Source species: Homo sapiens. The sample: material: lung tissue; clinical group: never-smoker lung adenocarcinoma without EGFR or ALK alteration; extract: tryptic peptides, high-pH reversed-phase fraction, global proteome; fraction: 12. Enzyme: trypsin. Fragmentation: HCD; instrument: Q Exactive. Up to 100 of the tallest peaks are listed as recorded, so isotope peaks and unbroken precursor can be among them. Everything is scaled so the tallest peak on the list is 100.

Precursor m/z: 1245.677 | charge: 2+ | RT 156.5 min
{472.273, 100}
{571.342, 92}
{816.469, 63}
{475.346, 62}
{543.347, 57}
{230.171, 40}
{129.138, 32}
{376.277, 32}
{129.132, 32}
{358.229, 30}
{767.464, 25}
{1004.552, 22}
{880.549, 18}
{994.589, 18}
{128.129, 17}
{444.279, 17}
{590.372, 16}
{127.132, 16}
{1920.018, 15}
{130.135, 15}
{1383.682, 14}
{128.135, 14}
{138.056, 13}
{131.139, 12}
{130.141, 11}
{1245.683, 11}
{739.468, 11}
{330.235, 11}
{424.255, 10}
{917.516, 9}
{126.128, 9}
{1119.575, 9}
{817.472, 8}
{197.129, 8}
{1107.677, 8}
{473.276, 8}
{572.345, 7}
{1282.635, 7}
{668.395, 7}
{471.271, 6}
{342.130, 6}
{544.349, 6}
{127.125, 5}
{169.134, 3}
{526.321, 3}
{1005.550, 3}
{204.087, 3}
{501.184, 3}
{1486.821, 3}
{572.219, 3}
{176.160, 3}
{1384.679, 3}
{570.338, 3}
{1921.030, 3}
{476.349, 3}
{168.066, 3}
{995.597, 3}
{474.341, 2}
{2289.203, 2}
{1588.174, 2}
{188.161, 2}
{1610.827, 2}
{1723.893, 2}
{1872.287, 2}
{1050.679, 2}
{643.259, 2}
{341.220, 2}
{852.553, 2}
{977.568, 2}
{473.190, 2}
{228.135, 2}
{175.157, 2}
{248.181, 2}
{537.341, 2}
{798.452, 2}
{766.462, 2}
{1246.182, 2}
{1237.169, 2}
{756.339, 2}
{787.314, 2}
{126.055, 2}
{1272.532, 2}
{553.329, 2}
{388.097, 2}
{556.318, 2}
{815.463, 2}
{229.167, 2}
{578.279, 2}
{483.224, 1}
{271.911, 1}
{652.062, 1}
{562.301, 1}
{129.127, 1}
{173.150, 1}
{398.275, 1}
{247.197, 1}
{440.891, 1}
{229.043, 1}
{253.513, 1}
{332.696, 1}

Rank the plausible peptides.
1. [+229.1629]-QNVPVINITYDSTPEDVK[+229.1629] | 99%

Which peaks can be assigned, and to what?
376.277 y1 | 475.346 y2 | 590.372 y3 | 816.469 y5 | 917.516 y6 | 1004.552 y7 | 1119.575 y8 | 1282.635 y9 | 1383.682 y10 | 1610.827 y12 | 1723.893 y13 | 1920.018 y15 | 358.229 b1 | 472.273 b2 | 571.342 b3 | 668.395 b4 | 767.464 b5 | 880.549 b6 | 994.589 b7 | 1107.677 b8 | 1486.821 b11 | 798.452 y5-H2O | 553.329 b3-H2O | 977.568 b7-NH3 | 330.235 a1 | 444.279 a2 | 543.347 a3 | 739.468 a5 | 852.553 a6 | 1237.169 parent-NH3^2 | 1245.683 parent^2 | 169.134 int(VP-CO) | 197.129 int(VP) | 228.135 int(IN) | 341.220 int(INI) | 342.130 int(PED) | 424.255 int(PVIN) | 537.341 int(PVINI) | 230.171 cleaved tag | 126.128 tag reporter | 127.125 tag reporter | 127.132 tag reporter | 128.129 tag reporter | 128.135 tag reporter | 129.127 tag reporter | 129.132 tag reporter | 129.138 tag reporter | 130.135 tag reporter | 130.141 tag reporter | 131.139 tag reporter | 473.276 b2 iso1 | 476.349 y2 iso1 | 544.349 a3 iso1 | 572.345 b3 iso1 | 817.472 y5 iso1 | 995.597 b7 iso1 | 1005.550 y7 iso1 | 1246.182 parent^2 iso1 | 1384.679 y10 iso1 | 1921.030 y15 iso1

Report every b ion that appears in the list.
b1, b2, b3, b4, b5, b6, b7, b8 and b11.

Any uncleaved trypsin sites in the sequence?
None were missed.